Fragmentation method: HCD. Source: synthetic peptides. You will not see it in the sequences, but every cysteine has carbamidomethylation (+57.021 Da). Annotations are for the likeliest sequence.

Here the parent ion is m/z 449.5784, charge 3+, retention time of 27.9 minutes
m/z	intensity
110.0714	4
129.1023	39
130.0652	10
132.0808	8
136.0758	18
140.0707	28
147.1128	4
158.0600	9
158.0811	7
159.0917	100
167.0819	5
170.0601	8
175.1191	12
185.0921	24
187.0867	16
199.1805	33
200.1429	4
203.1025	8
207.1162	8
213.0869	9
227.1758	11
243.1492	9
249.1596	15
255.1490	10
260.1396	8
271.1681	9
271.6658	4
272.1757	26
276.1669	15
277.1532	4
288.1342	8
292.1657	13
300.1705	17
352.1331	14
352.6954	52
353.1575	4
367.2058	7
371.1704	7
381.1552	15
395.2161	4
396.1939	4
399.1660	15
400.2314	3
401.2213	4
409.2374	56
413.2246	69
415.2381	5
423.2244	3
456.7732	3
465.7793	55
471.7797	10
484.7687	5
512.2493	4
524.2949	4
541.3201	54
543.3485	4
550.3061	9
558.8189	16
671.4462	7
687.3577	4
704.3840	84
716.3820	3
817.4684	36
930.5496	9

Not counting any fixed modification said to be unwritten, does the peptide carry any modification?
No, none.

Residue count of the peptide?
It contains 10 residues.

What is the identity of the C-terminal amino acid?
R = arginine.

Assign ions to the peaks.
{"175.1191": "y1 +R", "276.1669": "y2 +T", "413.2246": "y3 +H", "207.1162": "y3(2+)", "541.3201": "y4 +K", "704.3840": "y5 +Y", "352.6954": "y5(2+)", "817.4684": "y6 +I", "409.2374": "y6(2+)", "930.5496": "y7 +L", "465.7793": "y7(2+)", "558.8189": "y8(2+) +W", "395.2161": "y3-18", "524.2949": "y4-17", "687.3577": "y5-17", "400.2314": "y6-18(2+)", "456.7732": "y7-18(2+)", "550.3061": "y8-17(2+)", "213.0869": "b2-18", "399.1660": "b3-18", "512.2493": "b4-18", "203.1025": "a2", "199.1805": "internal LI-28", "227.1758": "internal LI", "249.1596": "internal IY-28", "260.1396": "internal TW-28", "272.1757": "internal WL-28", "277.1532": "internal IY", "288.1342": "internal TW", "292.1657": "internal YK", "300.1705": "internal WL", "367.2058": "internal KHT", "401.2213": "internal TWL", "110.0714": "imm H", "136.0758": "imm Y", "159.0917": "imm W"}

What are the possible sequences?
ETWLIYKHTR
Confidence: 0.99
Not ruled out: none in contention

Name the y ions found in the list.
y1, y2, y3, y4, y5, y6, y7 and y8.

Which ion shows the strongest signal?
m/z 159.0917 is due to imm W, that is, the immonium ion of tryptophan.